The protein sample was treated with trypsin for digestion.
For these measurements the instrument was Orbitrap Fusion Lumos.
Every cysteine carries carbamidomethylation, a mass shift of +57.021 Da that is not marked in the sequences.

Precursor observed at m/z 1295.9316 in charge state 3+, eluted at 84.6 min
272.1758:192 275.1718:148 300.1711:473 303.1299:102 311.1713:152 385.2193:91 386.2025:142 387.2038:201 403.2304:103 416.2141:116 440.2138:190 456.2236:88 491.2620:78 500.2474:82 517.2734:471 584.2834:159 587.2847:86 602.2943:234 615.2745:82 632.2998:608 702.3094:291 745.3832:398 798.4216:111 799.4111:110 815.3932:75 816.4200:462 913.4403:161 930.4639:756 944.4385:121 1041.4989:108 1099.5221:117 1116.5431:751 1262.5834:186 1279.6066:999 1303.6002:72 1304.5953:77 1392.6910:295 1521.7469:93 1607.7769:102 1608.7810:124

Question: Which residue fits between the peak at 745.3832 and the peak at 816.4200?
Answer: The distance between the peaks is 71.0368, which fits the residue mass of alanine (A), 71.0371.

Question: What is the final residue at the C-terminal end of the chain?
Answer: Lysine [K].

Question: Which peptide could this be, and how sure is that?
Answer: {"LWSSQPVNEFDLEGFNGDENSQIYWNALDNQQK": 0.99}

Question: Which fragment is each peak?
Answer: a2+ = 272.1758, y2+ = 275.1718, b2+ = 300.1711, internal-SSQ = 303.1299, internal-PVN = 311.1713, y3-H2O+ = 385.2193, y3-NH3+ = 386.2025, b3+ = 387.2038, y3+ = 403.2304, internal-PVNE = 440.2138, b4-H2O+ = 456.2236, y4-NH3+ = 500.2474, y4+ = 517.2734, b5-H2O+ = 584.2834, internal-PVNEF = 587.2847, b5+ = 602.2943, y5-NH3+ = 615.2745, y5+ = 632.2998, internal-PVNEFD = 702.3094, y6+ = 745.3832, b7+ = 798.4216, y7+ = 816.4200, y8-NH3+ = 913.4403, y8+ = 930.4639, b9+ = 1041.4989, y9-NH3+ = 1099.5221, y9+ = 1116.5431, y10-NH3+ = 1262.5834, y10+ = 1279.6066, b11+ = 1303.6002, b11+ iso1 = 1304.5953, y11+ = 1392.6910, y13+ = 1607.7769, y13+ iso1 = 1608.7810

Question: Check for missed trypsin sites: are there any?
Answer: No site was missed.

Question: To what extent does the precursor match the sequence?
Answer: Calculation gives m/z 1295.9258, hence an error of +4.5 ppm.